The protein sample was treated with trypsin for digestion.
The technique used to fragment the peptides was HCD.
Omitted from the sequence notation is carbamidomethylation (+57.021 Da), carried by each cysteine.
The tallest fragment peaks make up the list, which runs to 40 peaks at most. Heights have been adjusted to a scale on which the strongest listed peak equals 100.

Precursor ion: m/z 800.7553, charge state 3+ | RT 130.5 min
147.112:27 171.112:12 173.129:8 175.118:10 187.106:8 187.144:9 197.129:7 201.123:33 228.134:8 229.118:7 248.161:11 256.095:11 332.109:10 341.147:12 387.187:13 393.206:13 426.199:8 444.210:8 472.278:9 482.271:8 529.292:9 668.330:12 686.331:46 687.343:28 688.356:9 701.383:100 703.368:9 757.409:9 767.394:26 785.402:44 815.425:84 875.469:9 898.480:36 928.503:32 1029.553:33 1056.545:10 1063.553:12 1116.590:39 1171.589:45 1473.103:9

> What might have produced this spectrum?
PTSGTIEVLGTDLSTLNPDQLTK [firm, 99%]

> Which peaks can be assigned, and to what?
147.11 (y(1)), 248.16 (y(2)), 701.38 (y(6)), 815.43 (y(7)), 928.50 (y(8)), 1029.55 (y(9)), 1116.59 (y(10)), 444.21 (b(5)), 686.33 (b(7)), 785.40 (b(8)), 898.48 (b(9)), 1056.55 (b(11)), 1171.59 (b(12)), 472.28 (y(4)-NH3), 426.20 (b(5)-H2O), 668.33 (b(7)-H2O), 767.39 (b(8)-H2O), 171.11 (a(2)), 757.41 (a(8)), 173.13 (LS-CO internal), 201.12 (LS internal), 228.13 (LN internal), 229.12 (EV internal), 341.15 (PDQ internal), 387.19 (LGTD internal)

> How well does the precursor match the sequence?
The mass error is +0.4 ppm, as the calculated m/z is 800.7550.

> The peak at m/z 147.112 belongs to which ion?
m/z 147.112 is identified as y(1), representing the last residue (K), charge 1+.

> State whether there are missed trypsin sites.
Zero.